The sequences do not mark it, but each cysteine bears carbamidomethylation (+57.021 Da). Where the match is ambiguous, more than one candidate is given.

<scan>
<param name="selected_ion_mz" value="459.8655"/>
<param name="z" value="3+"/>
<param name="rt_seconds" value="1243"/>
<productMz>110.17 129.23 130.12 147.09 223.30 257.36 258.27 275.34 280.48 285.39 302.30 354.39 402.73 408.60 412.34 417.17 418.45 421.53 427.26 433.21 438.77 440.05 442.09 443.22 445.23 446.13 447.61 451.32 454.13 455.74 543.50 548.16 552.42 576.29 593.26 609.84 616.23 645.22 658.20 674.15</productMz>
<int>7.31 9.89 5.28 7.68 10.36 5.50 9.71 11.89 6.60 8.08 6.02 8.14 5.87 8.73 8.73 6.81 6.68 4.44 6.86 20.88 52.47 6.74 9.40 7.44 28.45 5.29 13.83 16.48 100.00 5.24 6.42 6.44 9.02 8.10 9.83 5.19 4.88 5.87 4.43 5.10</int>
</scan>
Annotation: {"y1 +K": 147.09, "y2 +Q": 275.34, "y3 +H": 412.34, "b2 +RQ": 285.39, "b3 +C": 445.23, "b3 2+": 223.30, "b6 2+ +M(+15.99)QD": 418.45, "b8 2+ +MH": 552.42, "b9 2+ +Q": 616.23, "y2-NH3": 258.27, "b3-H2O": 427.26, "a1 or y1-H2O": 129.23, "precursor-H2O 3+": 454.13, "imm H": 110.17, "b3 M+1": 446.13}
Sequence: RQCM(+15.99)QDMHQK, 50% / RQCMQDM(+15.99)HQK, 45%
Precursor neutral mass: 1376.575 Da

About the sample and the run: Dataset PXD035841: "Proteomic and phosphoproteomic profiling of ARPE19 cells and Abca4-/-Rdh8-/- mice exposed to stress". Organisms in this study: Homo sapiens and Mus musculus. Experimental condition: genotype: Abca4-/-Rdh8-/- double knockout; material: retina. The digestion used trypsin. Instrument = Orbitrap Fusion Lumos; fragmentation = HCD. Low-resolution MS/MS; allow 0.5 m/z on fragment masses.